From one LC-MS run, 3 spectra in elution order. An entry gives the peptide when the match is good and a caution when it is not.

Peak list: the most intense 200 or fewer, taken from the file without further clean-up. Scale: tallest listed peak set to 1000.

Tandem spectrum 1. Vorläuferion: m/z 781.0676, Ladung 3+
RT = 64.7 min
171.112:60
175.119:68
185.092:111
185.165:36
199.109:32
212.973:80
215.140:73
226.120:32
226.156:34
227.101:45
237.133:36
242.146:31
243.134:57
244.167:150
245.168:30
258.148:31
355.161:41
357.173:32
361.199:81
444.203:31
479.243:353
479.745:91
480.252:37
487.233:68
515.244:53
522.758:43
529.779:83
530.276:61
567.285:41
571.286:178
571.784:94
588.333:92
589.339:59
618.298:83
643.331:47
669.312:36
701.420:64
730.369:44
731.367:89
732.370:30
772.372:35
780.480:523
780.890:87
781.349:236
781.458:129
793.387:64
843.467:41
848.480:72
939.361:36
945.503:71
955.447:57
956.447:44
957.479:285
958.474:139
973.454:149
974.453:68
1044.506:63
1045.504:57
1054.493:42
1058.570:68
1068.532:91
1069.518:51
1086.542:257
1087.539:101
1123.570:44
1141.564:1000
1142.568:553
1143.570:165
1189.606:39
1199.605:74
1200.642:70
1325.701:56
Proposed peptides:
1. LENSKN[Deamidated]GTAGLIPSPELQEWR selected as M+1 90%
Fragment assignments: 175.119 y1, 361.199 y2, 618.298 y4, 957.479 y7, 479.243 y7(2+), 1044.506 y8, 522.758 y8(2+), 1141.564 y9, 571.286 y9(2+), 243.134 b2, 357.173 b3, 444.203 b4, 973.454 b10, 487.233 b10(2+), 1086.542 b11, 669.312 b6-H2O, 955.447 b10-H2O, 1068.532 b11-H2O, 1069.518 b11-NH3, 215.140 a2, 171.112 int(GL), 185.092 int(PS), 199.109 int(PE-CO), 227.101 int(PE), 479.745 y7(2+) iso1, 571.784 y9(2+) iso1, 956.447 b10-H2O iso1, 958.474 y7 iso1, 974.453 b10 iso1, 1045.504 y8 iso1, 1087.539 b11 iso1, 1142.568 y9 iso1, 1143.570 y9 iso2

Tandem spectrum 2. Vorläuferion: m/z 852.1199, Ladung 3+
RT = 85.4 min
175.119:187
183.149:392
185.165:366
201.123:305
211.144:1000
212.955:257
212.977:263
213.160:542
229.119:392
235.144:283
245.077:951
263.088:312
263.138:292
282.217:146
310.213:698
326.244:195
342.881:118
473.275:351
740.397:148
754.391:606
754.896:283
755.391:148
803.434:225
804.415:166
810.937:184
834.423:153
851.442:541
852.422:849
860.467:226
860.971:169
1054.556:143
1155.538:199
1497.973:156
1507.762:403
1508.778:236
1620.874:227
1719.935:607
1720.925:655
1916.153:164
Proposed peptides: no peptide assigned

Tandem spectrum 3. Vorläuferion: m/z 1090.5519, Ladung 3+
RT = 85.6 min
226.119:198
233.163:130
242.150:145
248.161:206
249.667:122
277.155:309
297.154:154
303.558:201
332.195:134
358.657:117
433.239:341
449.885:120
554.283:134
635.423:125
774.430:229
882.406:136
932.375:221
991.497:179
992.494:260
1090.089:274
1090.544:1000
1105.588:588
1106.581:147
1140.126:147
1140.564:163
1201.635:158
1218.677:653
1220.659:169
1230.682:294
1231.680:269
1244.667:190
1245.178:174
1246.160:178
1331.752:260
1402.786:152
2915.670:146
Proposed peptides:
1. YLVTFSPLM[Oxidation]DTQDDPQAIIIW[Dioxidation]DILTGQK 35%
Fragment assignments: 332.195 y3, 433.239 y4, 774.430 y7, 992.494 y8, 1105.588 y9, 1218.677 y10, 1331.752 y11, 1402.786 y12, 277.155 b2, 1201.635 y10-NH3, 1090.544 precursor(3+), 226.119 int(PQ), 297.154 int(PQA)

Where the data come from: The sample comes from Bos taurus. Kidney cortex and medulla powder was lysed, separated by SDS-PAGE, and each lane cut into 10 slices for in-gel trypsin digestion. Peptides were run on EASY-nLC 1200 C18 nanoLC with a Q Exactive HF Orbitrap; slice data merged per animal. Conditions of this sample: strain: German Holstein; material: kidney cortex and medulla; medium: total mixed ration, 15% crude protein. The enzyme used for digestion was trypsin. The instrument used was Q Exactive HF.